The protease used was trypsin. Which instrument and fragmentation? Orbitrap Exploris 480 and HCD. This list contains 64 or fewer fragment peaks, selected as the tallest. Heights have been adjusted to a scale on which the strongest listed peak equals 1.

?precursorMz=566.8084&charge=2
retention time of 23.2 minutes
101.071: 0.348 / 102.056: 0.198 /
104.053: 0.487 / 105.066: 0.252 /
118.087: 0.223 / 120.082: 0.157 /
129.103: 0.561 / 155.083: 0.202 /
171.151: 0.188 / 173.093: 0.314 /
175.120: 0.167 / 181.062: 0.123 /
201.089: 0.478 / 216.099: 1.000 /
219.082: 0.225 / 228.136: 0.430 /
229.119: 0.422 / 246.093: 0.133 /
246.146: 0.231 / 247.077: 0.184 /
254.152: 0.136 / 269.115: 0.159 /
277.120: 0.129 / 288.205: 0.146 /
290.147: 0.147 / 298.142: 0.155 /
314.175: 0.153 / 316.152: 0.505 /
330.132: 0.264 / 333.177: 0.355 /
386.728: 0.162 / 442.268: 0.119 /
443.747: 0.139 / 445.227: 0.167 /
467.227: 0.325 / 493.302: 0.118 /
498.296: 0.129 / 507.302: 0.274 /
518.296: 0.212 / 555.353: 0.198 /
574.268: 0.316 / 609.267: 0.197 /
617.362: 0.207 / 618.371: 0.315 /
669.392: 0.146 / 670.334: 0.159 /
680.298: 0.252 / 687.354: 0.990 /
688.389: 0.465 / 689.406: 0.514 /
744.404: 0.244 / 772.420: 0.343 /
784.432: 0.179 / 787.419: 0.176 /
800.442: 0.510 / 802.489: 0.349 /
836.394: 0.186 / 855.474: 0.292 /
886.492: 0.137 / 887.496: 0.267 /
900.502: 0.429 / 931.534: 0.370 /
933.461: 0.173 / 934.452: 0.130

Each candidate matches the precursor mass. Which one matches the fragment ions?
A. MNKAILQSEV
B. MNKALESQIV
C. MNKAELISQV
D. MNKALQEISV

The answer is C. The matched b and y ions number 6 for A, 5 for B, 9 for C and 4 for D.

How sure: 0.99
Explained peaks: 118.087: y1, 246.146: y2, 333.177: y3, 688.389: y6, 246.093: b2, 445.227: b4, 574.268: b5, 687.354: b6, 800.442: b7, 228.136: y2-H2O, 229.119: y2-NH3, 316.152: y3-NH3, 670.334: b6-NH3, 314.175: int AEL, 442.268: int KAEL, 101.071: imm(Q), 102.056: imm(E), 104.053: imm(M)